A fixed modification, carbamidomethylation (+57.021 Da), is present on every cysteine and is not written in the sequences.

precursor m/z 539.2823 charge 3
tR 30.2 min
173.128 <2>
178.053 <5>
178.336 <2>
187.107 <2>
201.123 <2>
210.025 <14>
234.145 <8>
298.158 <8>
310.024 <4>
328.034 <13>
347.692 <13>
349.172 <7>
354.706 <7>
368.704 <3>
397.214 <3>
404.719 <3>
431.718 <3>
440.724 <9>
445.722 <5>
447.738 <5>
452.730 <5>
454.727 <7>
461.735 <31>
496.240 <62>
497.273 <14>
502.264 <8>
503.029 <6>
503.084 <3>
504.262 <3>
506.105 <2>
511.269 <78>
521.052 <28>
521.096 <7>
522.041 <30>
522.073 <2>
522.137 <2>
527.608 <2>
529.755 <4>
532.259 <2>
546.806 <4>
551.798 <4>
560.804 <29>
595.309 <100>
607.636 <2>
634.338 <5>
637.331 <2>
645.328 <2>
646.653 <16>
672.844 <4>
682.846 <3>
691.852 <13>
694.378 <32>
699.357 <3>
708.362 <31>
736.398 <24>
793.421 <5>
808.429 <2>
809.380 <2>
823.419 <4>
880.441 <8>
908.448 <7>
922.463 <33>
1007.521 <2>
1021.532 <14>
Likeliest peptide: SLVHEAVGEVVFDSK
Confidence: 99%
Modifications: none
Formula: C72H114N18O24
Calculated mass: 1614.8253 Da
Error: -0.2 ppm
Intensity explained: 72%
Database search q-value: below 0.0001
Order taken from the database: S1-L2, V3-A6, S14-K15
Peak assignments: [(173.128, "a2"), (201.123, "b2"), (234.145, "y2"), (298.158, "y5²⁺"), (347.692, "y6²⁺"), (349.172, "y3"), (368.704, "b7²⁺"), (397.214, "b8²⁺"), (431.718, "y8-H2O²⁺"), (440.724, "y8²⁺"), (452.730, "b9-H2O²⁺"), (461.735, "b9²⁺"), (496.240, "y4"), (502.264, "b10-H2O²⁺"), (511.269, "b10²⁺"), (551.798, "b11-H2O²⁺"), (560.804, "b11²⁺"), (595.309, "y5"), (634.338, "b12²⁺"), (637.331, "b6"), (682.846, "b13-H2O²⁺"), (691.852, "b13²⁺"), (694.378, "y6"), (699.357, "y13-H2O²⁺"), (708.362, "y13²⁺"), (736.398, "b7"), (793.421, "b8"), (823.419, "y7"), (880.441, "y8"), (922.463, "b9"), (1021.532, "b10")]

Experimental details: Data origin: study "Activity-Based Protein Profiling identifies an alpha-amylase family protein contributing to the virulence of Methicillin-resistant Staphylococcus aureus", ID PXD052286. The specimen is from Staphylococcus aureus. Digestion of the proteins employed trypsin. Recorded with CID fragmentation (instrument: LTQ Orbitrap).